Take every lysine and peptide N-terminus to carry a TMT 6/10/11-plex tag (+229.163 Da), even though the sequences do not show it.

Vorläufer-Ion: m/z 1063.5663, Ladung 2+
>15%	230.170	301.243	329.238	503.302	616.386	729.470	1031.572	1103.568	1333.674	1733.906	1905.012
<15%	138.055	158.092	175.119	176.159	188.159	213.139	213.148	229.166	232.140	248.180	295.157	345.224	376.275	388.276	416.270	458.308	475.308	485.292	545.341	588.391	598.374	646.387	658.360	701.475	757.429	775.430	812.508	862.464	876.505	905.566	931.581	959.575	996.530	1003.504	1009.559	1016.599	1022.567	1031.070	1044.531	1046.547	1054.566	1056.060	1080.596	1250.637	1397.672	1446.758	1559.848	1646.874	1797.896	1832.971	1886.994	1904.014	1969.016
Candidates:
1. VSSLLM[Oxidation]FGPSSETSLLGR (prob. 99%)
Formula: C90[13C]4H157N22[15N]O30S
Precursor mass error: -5.2 ppm
Share of listed intensity explained: 82%
Species: Equus caballus
Peaks accounted for: y(1)-NH3+ at 158.092; y(1)+ at 175.119; cleaved tag at 230.170; y(2)+ at 232.140; a(1)+ at 301.243; b(1)+ at 329.238; y(3)+ at 345.224; a(2)+ at 388.276; b(2)+ at 416.270; y(4)+ at 458.308; a(3)+ at 475.308; b(3)-H2O+ at 485.292; b(3)+ at 503.302; y(5)+ at 545.341; a(4)+ at 588.391; b(4)-H2O+ at 598.374; b(4)+ at 616.386; y(6)+ at 646.387; a(5)+ at 701.475; b(5)+ at 729.470; y(7)+ at 775.430; b(6)-CH4SO+ at 812.508; y(8)+ at 862.464; b(6)+ at 876.505; b(7)-CH4SO+ at 959.575; b(8)-CH4SO+ at 1016.599; precursor-CH4SO++ at 1031.572; y(10)+ at 1046.547; precursor-H2O++ at 1054.566; b(8)+ at 1080.596; y(11)+ at 1103.568; y(12)+ at 1250.637; y(13)-CH4SO+ at 1333.674; y(13)+ at 1397.672; y(14)-CH4SO+ at 1446.758; y(15)-CH4SO+ at 1559.848; y(16)-CH4SO+ at 1646.874; y(17)-CH4SO+ at 1733.906; y(17)+ at 1797.896

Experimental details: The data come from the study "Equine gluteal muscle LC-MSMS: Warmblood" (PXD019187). Source organism: Equus caballus. Conditions of this sample: strain: Warmblood; material: gluteus medius muscle; mixed groups: myofibrillar myopathy and control horses in one TMT10 set; extract: RIPA buffer protein extract, tryptic peptides. Enzymatic digestion was performed using trypsin. Data were collected on Q Exactive HF.